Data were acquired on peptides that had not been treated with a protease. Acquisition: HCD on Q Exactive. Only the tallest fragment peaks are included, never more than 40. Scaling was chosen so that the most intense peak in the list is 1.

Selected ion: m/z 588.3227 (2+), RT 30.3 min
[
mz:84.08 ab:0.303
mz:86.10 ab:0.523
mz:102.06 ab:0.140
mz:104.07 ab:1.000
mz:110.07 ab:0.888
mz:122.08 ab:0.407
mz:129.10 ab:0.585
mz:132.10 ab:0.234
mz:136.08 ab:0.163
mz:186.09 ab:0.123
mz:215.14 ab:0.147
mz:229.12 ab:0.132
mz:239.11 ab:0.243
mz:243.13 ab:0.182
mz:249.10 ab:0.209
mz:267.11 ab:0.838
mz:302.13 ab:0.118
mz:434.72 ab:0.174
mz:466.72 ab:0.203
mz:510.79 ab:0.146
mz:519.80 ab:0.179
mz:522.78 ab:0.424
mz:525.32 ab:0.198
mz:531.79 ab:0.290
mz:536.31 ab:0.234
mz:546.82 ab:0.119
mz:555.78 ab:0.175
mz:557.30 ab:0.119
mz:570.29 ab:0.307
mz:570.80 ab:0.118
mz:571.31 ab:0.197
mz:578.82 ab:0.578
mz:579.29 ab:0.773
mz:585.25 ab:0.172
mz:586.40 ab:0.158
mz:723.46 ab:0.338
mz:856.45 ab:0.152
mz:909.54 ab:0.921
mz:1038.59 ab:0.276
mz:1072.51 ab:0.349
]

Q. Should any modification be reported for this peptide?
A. No, nothing to report.

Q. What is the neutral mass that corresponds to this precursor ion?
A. The neutral mass is 1174.631 Da, from (m/z − 1.00728) × 2.

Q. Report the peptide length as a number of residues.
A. Residue count: 9.

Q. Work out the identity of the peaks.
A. {"909.54": "y7", "110.07": "imm. H", "267.11": "b2", "86.10": "imm. L/I", "522.78": "b8^2", "723.46": "y6", "84.08": "imm. K-NH3", "1038.59": "y8", "239.11": "a2", "132.10": "y1", "249.10": "b2-H2O", "519.80": "y8^2", "586.40": "y5", "510.79": "y8-H2O^2", "102.06": "imm. E"}

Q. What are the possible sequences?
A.
  HEWHKRVAL 0.99

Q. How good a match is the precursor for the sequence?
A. Since the calculated m/z is 588.3253, the error works out to -4.3 ppm.

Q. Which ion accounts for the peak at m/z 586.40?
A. The peak at m/z 586.40 comes from y5, that is, the last 5 residues (KRVAL), charge 1+.

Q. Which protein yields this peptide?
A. Pre-mRNA-splicing factor SYF1 (XAB2, Q9HCS7), residues 358 to 366.

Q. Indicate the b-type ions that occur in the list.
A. b2 and b8.